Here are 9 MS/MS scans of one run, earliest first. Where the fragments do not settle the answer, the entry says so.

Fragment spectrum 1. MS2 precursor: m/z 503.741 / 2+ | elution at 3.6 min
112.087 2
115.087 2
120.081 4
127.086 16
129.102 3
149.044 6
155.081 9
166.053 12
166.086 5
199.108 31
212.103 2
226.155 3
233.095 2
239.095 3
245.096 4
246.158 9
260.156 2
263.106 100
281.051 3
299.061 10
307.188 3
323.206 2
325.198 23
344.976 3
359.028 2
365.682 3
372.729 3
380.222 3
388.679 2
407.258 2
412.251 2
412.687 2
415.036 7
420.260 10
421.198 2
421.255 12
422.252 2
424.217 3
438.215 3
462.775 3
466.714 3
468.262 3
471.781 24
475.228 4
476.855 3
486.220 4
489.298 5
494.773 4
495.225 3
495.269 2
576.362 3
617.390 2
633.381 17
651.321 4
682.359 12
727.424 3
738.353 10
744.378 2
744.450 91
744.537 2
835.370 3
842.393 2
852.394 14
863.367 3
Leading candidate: GPNSNRSQF (confidence 0.90)
Bonds covered: 5 of 8
Taxon: Homo sapiens
Fragment matches: 112.087 R-NH3 immonium, 120.081 F immonium, 127.086 a(2), 155.081 b(2), 166.086 y(1), 412.687 b(8)-NH3++, 421.198 b(8)++, 466.714 y(8)-NH3++, 475.228 y(8)++, 495.225 p-NH3++, 651.321 y(5), 738.353 y(6), 835.370 y(7)-NH3, 852.394 y(7)

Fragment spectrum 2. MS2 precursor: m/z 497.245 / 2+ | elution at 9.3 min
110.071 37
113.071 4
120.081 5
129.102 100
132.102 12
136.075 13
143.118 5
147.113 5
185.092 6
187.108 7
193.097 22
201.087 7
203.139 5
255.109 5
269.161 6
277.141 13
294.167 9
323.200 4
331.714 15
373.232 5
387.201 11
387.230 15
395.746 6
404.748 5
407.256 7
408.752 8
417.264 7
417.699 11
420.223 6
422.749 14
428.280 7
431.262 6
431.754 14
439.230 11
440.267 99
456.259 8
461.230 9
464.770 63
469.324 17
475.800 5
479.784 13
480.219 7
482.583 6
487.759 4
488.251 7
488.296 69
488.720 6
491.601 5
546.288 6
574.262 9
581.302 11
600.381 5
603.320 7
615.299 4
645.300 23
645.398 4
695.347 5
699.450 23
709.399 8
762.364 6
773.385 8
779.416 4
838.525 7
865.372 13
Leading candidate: GYKAGM[+15.9949]THI (confidence 0.85) / another sequence or form (confidence 0.15)
Bonds covered: 5 of 8
Taxon: Homo sapiens
Fragment matches: 110.071 H immonium, 132.102 y(1), 136.075 Y immonium, 193.097 a(2), 269.161 y(2), 387.201 y(7)++, 420.223 b(4), 574.262 y(5), 581.302 y(6)-CH4SO, 645.300 y(6), 709.399 y(7)-CH4SO

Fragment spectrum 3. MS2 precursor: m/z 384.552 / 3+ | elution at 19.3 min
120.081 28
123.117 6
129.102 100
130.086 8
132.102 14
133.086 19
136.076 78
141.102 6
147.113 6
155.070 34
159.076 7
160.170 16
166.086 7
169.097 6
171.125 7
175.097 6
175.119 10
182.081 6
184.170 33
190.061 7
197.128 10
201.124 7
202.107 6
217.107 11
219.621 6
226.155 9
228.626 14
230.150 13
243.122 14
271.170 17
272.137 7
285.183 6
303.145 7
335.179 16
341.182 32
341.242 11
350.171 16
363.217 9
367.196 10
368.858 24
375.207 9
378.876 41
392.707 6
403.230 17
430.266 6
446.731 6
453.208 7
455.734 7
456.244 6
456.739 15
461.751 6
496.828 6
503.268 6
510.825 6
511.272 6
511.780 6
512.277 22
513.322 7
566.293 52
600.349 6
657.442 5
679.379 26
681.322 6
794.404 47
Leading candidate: KTKDLYRDL (confidence 0.99)
Bonds covered: 7 of 8
Taxon: Homo sapiens
Fragment matches: 132.102 y(1), 136.076 Y immonium, 228.626 b(4)-NH3++, 230.150 b(2), 378.876 p-NH3+++, 403.230 y(3), 456.244 b(4)-NH3, 461.751 y(7)++, 503.268 y(8)-H2O++, 512.277 y(8)++, 566.293 y(4), 679.379 y(5), 794.404 y(6)

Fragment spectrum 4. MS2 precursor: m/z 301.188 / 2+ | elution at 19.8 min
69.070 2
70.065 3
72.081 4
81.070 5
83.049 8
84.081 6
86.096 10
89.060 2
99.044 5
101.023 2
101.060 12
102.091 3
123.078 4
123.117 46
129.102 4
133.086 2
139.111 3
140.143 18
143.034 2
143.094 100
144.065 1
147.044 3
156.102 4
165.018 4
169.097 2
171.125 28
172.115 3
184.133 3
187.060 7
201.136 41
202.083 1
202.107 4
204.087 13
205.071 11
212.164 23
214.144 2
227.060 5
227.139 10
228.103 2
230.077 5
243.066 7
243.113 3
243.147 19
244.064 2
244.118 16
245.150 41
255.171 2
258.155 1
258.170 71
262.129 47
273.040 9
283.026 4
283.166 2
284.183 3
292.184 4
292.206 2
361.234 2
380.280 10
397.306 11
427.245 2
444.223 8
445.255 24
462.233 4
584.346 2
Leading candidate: unknown

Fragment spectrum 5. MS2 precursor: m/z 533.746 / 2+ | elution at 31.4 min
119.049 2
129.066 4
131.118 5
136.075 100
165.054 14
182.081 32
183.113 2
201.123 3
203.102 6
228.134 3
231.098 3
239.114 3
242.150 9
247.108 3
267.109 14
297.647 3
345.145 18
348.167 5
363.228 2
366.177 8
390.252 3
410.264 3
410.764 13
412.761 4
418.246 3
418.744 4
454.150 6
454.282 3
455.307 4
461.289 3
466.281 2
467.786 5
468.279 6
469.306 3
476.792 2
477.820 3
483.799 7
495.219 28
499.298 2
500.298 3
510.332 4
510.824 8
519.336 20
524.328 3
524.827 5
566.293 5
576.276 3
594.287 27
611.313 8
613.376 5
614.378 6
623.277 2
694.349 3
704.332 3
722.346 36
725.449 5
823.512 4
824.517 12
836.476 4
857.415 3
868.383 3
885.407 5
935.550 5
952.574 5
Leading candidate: HEVEVQYY (confidence 0.95)
Bonds covered: 6 of 7
Fragment matches: 136.075 Y immonium, 182.081 y(1), 228.134 int. VQ, 239.114 a(2), 267.109 b(2), 297.647 b(5)++, 345.145 y(2), 348.167 b(3)-H2O, 366.177 b(3), 495.219 b(4), 566.293 a(5), 576.276 b(5)-H2O, 594.287 b(5), 694.349 a(6), 704.332 b(6)-H2O, 722.346 b(6), 857.415 a(7), 868.383 b(7)-NH3, 885.407 b(7)

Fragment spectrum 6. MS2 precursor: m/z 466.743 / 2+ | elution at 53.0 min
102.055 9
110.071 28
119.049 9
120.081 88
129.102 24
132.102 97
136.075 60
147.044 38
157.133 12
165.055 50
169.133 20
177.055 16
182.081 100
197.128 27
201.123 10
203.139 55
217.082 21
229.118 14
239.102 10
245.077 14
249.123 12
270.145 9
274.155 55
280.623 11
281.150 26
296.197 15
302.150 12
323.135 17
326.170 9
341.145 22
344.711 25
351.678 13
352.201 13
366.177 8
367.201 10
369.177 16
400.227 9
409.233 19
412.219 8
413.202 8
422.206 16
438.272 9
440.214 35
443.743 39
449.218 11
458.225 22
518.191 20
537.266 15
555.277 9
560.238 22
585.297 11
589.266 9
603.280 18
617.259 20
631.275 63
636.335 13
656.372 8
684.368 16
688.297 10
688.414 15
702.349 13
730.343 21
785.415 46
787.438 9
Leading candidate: LPSDM[+15.9949]AVAL (confidence 0.85) / another sequence or form (confidence 0.15)
Bonds covered: 5 of 8
Taxon: Homo sapiens
Fragment matches: 132.102 y(1), 203.139 y(2), 413.202 b(4), 458.225 p-NH3++, 560.238 b(5), 603.280 a(6), 631.275 b(6), 702.349 a(7), 730.343 b(7)

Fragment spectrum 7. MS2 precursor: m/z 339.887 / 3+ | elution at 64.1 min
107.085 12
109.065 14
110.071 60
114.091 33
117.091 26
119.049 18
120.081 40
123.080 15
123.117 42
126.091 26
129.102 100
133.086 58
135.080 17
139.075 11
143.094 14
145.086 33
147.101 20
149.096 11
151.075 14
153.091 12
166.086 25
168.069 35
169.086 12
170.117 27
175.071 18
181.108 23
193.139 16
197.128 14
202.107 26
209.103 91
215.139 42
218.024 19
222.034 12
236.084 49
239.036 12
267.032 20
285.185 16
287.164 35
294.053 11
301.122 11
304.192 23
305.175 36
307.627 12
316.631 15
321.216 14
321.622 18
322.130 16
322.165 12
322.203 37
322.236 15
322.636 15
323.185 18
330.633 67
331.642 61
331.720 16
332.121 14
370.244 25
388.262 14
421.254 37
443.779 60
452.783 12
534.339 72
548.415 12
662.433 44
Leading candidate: IELKLVRF (confidence 0.99)
Bonds covered: 6 of 7
Taxon: Homo sapiens
Fragment matches: 120.081 F immonium, 166.086 y(1), 215.139 a(2), 331.720 y(5)++, 388.262 y(6)++, 421.254 y(3), 443.779 y(7)-H2O++, 452.783 y(7)++, 534.339 y(4), 662.433 y(5)

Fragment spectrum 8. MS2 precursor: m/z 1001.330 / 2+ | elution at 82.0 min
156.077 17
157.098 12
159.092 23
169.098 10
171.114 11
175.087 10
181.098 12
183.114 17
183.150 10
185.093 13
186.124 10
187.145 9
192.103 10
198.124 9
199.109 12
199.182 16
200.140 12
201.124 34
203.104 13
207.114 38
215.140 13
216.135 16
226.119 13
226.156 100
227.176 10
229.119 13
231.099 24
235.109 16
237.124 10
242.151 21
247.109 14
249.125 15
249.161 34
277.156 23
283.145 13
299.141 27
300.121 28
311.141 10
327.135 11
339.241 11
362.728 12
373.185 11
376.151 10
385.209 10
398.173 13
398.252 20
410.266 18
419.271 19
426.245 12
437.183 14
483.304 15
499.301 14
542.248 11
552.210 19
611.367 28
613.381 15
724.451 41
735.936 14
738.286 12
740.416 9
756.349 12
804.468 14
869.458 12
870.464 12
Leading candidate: unidentified

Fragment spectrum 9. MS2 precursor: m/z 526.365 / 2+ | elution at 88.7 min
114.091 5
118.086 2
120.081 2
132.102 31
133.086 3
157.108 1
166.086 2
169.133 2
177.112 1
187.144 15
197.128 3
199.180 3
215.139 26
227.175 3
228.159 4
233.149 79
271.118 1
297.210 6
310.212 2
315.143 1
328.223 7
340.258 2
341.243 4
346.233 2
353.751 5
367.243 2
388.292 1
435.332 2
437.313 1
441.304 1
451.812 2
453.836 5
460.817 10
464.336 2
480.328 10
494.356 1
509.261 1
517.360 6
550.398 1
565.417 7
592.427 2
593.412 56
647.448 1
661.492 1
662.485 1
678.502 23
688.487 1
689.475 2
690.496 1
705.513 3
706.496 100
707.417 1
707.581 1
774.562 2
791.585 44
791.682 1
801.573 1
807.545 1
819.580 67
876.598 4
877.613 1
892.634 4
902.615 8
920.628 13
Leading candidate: RPILIIITL (confidence 0.95)
Bonds covered: 6 of 8
Taxon: Homo sapiens
Fragment matches: 114.091 y(1)-H2O, 132.102 y(1), 199.180 int. IL-CO, 215.139 y(2)-H2O, 227.175 int. IL, 233.149 y(2), 297.210 b(5)++, 328.223 y(3)-H2O, 340.258 int. ILI, 346.233 y(3), 353.751 b(6)++, 367.243 b(3), 437.313 int. PILI, 441.304 y(4)-H2O, 451.812 b(8)-H2O++, 460.817 b(8)++, 480.328 b(4), 517.360 p-H2O++, 550.398 int. PILII, 565.417 a(5), 593.412 b(5), 678.502 a(6), 688.487 b(6)-H2O, 689.475 b(6)-NH3, 706.496 b(6), 791.585 a(7), 801.573 b(7)-H2O, 819.580 b(7), 877.613 y(8)-H2O, 892.634 a(8), 902.615 b(8)-H2O, 920.628 b(8)

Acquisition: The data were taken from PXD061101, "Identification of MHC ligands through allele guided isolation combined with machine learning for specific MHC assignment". The sample under study is from Homo sapiens. Sample details: strain: LP-1; material: cell line MHC class I immunopeptides; extract: 35% acetonitrile C18 elution. These peptides were analyzed without prior protease digestion. Instrument = Q Exactive; fragmentation = HCD.